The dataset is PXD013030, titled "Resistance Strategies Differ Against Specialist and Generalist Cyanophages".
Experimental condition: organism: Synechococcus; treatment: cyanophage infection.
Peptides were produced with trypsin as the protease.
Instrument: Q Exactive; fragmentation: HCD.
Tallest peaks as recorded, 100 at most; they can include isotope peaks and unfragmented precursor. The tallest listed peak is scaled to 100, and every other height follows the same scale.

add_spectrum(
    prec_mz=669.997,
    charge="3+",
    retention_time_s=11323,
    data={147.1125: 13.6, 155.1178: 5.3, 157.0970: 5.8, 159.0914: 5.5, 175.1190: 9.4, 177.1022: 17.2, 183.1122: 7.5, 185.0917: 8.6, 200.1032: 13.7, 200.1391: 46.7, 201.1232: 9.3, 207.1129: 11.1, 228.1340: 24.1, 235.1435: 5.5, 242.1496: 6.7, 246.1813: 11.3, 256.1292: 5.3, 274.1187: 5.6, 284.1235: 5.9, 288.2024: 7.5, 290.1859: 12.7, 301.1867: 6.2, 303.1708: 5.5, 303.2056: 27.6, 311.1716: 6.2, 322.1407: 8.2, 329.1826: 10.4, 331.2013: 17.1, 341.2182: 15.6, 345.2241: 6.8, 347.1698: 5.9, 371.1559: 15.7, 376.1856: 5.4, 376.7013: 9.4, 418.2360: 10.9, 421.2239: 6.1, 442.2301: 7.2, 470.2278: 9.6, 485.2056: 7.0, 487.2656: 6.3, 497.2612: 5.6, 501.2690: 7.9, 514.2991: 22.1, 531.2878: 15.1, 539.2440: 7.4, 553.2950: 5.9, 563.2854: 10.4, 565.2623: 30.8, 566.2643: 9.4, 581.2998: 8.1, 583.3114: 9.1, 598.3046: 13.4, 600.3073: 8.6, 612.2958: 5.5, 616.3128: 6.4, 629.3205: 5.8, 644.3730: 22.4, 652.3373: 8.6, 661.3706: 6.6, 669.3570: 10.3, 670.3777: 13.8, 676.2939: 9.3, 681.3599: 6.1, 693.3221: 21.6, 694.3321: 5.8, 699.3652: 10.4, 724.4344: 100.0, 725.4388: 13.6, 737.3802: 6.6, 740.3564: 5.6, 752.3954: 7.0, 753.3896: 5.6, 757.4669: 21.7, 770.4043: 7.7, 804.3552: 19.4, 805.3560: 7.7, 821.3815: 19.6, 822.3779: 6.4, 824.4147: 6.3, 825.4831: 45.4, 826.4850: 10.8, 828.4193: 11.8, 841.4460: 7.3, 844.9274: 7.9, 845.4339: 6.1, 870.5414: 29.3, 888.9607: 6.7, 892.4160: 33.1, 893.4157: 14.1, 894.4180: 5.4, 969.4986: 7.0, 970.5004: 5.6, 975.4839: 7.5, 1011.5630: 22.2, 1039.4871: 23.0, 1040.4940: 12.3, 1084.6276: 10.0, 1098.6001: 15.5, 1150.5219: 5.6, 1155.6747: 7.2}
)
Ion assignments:
ion	m/z
y1	147.11
y2	246.18
y5	565.26
y6	693.32
y7	821.38
y8	892.42
y9	1039.49
b2	228.13
b3	341.22
b6	699.37
b7	770.40
b8	841.45
b9	969.50
y5-CH4SO	501.27
y6-CH4SO	629.32
y6-NH3	676.29
y7-NH3	804.36
y8-CH4SO	828.42
y9-CH4SO	975.48
y10-NH3	1150.52
b6-H2O	681.36
b7-H2O	752.40
b8-NH3	824.41
a2	200.14
int(AQF)	347.17
y5 iso1	566.26
y7-NH3 iso1	805.36
y7 iso1	822.38
y8 iso1	893.42
y8 iso2	894.42
b9 iso1	970.50
y9 iso1	1040.49
Proposed peptide: NLLEQTAAQFAQQGM[+15.9949]DVK (prob. 0.99)
Mods: oxidation on M15 | Molecular formula: C85H138N24O30S | Theoretical neutral mass: 2006.9731 Da | Intensity explained: 34% | Cleavages seen: 12 of 17 | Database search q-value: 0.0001 | Measured neutral mass: 2006.969 Da